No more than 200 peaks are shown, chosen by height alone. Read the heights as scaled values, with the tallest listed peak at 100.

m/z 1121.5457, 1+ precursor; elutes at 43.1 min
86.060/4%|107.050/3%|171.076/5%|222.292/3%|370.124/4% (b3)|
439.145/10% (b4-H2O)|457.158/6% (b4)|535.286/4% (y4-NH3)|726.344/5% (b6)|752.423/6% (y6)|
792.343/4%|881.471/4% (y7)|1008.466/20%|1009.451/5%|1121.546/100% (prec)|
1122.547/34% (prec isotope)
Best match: [-17.0265]-QEESLRTYL
Confidence: 0.99
Precursor mass error: -1.5 ppm | Explained intensity: 79% | Backbone bonds with an ion: 4 of 8 | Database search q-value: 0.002 | Residues whose order the peaks leave open: Q1-E2, L5-R6, T7-L9

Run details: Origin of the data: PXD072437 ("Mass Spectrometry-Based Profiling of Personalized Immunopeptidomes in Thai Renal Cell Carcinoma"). Sample organism: Homo sapiens. The sample: material: kidney tumour tissue; clinical group: renal cell carcinoma; extract: HLA class I immunopeptides (W6/32 immunoprecipitation); fraction: 4. Note that the peptides were measured with no protease digestion. Acquisition was done on Q Exactive HF.